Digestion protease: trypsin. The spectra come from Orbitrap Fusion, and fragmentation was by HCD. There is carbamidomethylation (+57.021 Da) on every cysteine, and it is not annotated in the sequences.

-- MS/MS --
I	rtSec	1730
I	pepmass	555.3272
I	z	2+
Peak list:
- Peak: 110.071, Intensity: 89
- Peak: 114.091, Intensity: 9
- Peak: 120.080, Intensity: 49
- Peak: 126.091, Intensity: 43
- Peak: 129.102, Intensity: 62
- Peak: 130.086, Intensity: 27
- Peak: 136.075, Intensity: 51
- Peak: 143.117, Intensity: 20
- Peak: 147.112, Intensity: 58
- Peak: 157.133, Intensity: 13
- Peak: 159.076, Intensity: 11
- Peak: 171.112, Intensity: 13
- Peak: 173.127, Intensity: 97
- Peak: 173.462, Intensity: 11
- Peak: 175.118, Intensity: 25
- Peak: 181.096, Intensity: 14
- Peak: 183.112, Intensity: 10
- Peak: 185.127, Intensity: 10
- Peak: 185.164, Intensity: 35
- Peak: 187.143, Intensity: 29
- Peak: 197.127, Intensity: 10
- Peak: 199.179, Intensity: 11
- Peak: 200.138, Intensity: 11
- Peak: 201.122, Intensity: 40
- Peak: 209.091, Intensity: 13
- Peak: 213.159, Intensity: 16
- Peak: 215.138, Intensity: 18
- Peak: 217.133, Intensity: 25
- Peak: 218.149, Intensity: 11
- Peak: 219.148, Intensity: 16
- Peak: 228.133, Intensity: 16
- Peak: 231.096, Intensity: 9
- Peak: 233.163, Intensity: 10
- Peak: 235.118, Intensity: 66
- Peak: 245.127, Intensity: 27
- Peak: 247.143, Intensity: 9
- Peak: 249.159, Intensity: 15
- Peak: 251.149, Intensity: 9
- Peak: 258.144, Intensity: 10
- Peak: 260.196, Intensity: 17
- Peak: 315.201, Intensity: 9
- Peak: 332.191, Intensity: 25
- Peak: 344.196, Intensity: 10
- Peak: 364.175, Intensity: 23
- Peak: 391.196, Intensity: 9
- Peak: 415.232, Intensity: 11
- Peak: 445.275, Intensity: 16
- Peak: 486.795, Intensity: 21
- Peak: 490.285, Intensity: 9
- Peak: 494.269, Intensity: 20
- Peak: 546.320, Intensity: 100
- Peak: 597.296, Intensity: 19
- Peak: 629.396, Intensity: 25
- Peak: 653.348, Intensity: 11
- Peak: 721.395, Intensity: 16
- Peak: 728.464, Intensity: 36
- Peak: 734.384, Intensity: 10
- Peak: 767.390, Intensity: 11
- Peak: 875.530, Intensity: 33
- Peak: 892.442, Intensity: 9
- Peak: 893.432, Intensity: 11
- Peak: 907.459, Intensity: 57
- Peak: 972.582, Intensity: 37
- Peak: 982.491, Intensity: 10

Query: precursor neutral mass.
Applying (m/z − 1.00728) × 2 yields 1108.640 Da.

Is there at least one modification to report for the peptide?
No modification to report.

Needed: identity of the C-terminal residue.
K, lysine.

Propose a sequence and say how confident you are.
HPFVAIIGGAK
Match probability: 0.99

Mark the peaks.
- 110.071: imm(H)
- 120.080: imm(F)
- 129.102: y1-H2O
- 130.086: y1-NH3
- 143.117: internal VA-CO
- 147.112: y1
- 157.133: internal AI-CO
- 171.112: internal VA
- 185.127: internal AI
- 200.138: y2-H2O
- 201.122: y2-NH3
- 217.133: internal PF-CO
- 218.149: y2
- 219.148: internal FV-CO
- 228.133: internal IGG
- 235.118: b2
- 245.127: internal PF
- 247.143: internal FV
- 258.144: y3-NH3
- 315.201: y7^2+
- 332.191: y4
- 344.196: internal PFV
- 364.175: b3-H2O
- 415.232: internal PFVA
- 445.275: y5
- 486.795: y10^2+
- 546.320: prec-H2O^2+
- 629.396: y7
- 728.464: y8
- 875.530: y9
- 972.582: y10

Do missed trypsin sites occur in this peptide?
No site was missed.

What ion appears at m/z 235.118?
Identity of m/z 235.118: b2 - the first 2 residues (HP), charge 1+.

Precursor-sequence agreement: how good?
Referenced to the computed m/z of 555.3269, the error is +0.5 ppm.

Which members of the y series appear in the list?
y1, y2, y4, y5, y7, y8, y9 and y10.